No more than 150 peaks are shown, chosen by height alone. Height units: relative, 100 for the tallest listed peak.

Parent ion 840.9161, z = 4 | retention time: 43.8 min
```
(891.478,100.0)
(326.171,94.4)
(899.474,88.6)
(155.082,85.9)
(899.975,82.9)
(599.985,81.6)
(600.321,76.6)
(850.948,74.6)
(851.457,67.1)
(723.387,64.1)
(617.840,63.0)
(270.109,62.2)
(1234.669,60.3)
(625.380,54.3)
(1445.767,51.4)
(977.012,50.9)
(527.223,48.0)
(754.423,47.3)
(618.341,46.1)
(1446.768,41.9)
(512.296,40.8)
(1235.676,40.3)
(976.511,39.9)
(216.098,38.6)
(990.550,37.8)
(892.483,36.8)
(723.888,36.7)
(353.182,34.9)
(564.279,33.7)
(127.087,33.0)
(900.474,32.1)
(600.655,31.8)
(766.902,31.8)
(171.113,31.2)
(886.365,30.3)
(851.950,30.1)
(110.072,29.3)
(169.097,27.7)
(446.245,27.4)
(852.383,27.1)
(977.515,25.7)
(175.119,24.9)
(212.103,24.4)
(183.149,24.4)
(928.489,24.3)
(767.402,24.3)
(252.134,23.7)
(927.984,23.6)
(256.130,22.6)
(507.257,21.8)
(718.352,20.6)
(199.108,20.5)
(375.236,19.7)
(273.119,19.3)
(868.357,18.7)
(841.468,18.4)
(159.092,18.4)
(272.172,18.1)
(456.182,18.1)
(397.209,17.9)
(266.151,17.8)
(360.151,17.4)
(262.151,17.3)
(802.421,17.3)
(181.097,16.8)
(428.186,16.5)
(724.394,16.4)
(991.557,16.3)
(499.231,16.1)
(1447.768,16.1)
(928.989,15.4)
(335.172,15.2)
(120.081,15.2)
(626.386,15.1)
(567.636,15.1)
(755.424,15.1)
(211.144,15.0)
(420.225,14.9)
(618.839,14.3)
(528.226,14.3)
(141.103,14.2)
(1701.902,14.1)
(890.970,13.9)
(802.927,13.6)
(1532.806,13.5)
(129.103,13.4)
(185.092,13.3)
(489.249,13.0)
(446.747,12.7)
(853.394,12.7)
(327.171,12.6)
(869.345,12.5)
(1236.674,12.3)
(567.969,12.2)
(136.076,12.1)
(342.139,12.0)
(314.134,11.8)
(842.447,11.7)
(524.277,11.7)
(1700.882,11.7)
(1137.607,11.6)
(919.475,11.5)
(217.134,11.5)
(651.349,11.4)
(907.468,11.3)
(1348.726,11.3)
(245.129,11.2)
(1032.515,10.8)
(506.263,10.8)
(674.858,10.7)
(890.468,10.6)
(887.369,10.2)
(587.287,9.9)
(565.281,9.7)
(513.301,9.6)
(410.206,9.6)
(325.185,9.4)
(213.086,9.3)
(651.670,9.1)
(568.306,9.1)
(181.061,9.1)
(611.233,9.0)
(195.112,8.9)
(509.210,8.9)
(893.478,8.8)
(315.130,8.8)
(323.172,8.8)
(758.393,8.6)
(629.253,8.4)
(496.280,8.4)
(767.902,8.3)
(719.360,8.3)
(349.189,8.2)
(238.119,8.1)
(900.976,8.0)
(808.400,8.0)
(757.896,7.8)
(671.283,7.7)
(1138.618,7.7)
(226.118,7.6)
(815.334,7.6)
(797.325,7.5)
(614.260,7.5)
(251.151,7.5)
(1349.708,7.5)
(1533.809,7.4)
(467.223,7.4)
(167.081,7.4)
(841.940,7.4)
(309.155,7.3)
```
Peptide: SQGSPGDWAPLDPTPGPPASPNPFVHELHLSR
Estimated probability: 0.99
PTMs: none | Elemental formula: C151H222N42O46 | Matched intensity: 86% | Precursor neutral mass: 3359.635 Da | Stretches of unproven order: S1-Q2, P5-D7, P10-T14, P23-F24
Peak labels: imm H = 110.072, imm F = 120.081, internal PG-CO = 127.087, internal AP-CO = 141.103, internal PG = 155.082, imm W = 159.092, internal SP-H2O = 167.081, internal AP = 169.097, internal PT-CO = 171.113, y1 = 175.119, internal PT-H2O = 181.097, internal PL-CO = 183.149, internal SP = 185.092, internal PP = 195.112, internal PT = 199.108, internal PL = 211.144, internal PN = 212.103, internal DP = 213.086, b2 = 216.098, internal PF-CO = 217.134, internal TPG-H2O = 238.119, internal PF = 245.129, internal LH = 251.151, internal PGP = 252.134, internal TPG = 256.130, y2 = 262.151, internal PPA = 266.151, internal PGD = 270.109, b3 = 273.119, internal PNP = 309.155, internal DPT = 314.134, internal GPPA = 323.172, internal PLD = 326.171, internal PLD iso1 = 327.171, b4-H2O = 342.139, internal PGPP = 349.189, internal PTPG = 353.182, b4 = 360.151, y3 = 375.236, internal APLD = 397.209, internal PGPPA = 420.225, y7^2 = 446.245, y7^2 iso1 = 446.747, internal PASPN = 467.223, internal PGPPAS = 507.257, y4 = 512.296, y4 iso1 = 513.301, internal PGDWA = 527.223, internal PGDWA iso1 = 528.226, internal PPASPN = 564.279, internal PPASPN iso1 = 565.281, y15^3 = 567.636, y15^3 iso1 = 567.969, y15^3 iso2 = 568.306, y16^3 = 599.985, y16^3 iso1 = 600.321, y16^3 iso2 = 600.655, y10^2 = 617.840, y10^2 iso1 = 618.341, y10^2 iso2 = 618.839, y5 = 625.380, y5 iso1 = 626.386, b7 = 629.253, y18^3 = 651.349, y11^2 = 674.858, y12^2 = 723.387, y12^2 iso1 = 723.888, y12^2 iso2 = 724.394, y6 = 754.423, y6 iso1 = 755.424, y13-H2O^2 = 757.896, y13-NH3^2 = 758.393, y13^2 = 766.902, y13^2 iso1 = 767.402, y13^2 iso2 = 767.902, b8-H2O = 797.325, y14^2 = 802.421, y14^2 iso1 = 802.927, b8 = 815.334, y15^2 = 850.948, y15^2 iso1 = 851.457, b9-H2O = 868.357, b9-NH3 = 869.345, b9 = 886.365, b9 iso1 = 887.369, y16-H2O^2 = 890.468, y16-H2O^2 iso1 = 890.970, y7 = 891.478, y7 iso1 = 892.483, y16^2 = 899.474, y16^2 iso1 = 899.975, y16^2 iso2 = 900.474, y16^2 iso3 = 900.976, y17-NH3^2 = 919.475, y17^2 = 927.984, y17^2 iso1 = 928.489, y17^2 iso2 = 928.989, y18^2 = 976.511, y18^2 iso1 = 977.012, y18^2 iso2 = 977.515, y8 = 990.550, y8 iso1 = 991.557, y10 = 1234.669, y10 iso1 = 1235.676, y10 iso2 = 1236.674, y12 = 1445.767, y12 iso1 = 1446.768, y12 iso2 = 1447.768, y13 = 1532.806, y13 iso1 = 1533.809, y15 = 1700.882

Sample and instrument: Experimental condition: run type: standard. Precursors were fragmented using HCD. Origin: chemical peptide synthesis.